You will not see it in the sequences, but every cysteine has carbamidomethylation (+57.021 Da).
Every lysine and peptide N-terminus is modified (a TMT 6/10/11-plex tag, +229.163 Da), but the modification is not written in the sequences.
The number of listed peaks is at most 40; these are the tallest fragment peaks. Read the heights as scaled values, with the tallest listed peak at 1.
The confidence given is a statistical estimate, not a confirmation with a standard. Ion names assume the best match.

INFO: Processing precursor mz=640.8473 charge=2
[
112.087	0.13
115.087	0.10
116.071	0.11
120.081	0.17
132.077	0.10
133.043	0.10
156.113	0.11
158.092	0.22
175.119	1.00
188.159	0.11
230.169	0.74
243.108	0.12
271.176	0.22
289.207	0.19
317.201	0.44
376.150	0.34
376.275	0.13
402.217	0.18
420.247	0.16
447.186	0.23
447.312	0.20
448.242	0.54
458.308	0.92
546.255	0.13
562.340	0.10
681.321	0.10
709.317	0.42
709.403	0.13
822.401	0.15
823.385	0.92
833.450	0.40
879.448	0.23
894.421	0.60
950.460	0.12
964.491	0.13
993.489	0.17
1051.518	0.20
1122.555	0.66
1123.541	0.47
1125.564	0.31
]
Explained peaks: 112.087 [imm R-NH3], 158.092 [y1-NH3+], 175.119 [y1+], 230.169 [whole tag], 271.176 [y2-NH3+], 289.207 [a1+], 317.201 [b1+], 376.150 [internal PYD], 420.247 [a2+], 447.186 [internal PYDA], 448.242 [b2+], 458.308 [y4+], 546.255 [internal PYDAV], 823.385 [b5+], 833.450 [y7+], 894.421 [b6+], 964.491 [y8+], 993.489 [b7+]
Hits:
- SMPYDAVIR (99%)
Elemental formula: C54[13C]4H94N13[15N]O16S; Calculated monoisotopic mass: 1279.6797 Da; Intensity explained: 63%; Cleavages seen: 6 of 8; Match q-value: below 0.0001; Protein match: Laminin subunit beta-1 (LanB1, P11046); Protein positions: 627-635; Order taken from the database: P3-D5

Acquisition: Organism: Drosophila melanogaster. Conditions of this sample: material: embryos; time: 18-24 h after egg laying; extract: anti-HA immunoprecipitation; mixed conditions: BRWD3-HA IP and Oregon-R control IP, 3 replicates each. Proteolytic enzyme: trypsin. Instrument used: Orbitrap Fusion. Fragmentation used: HCD.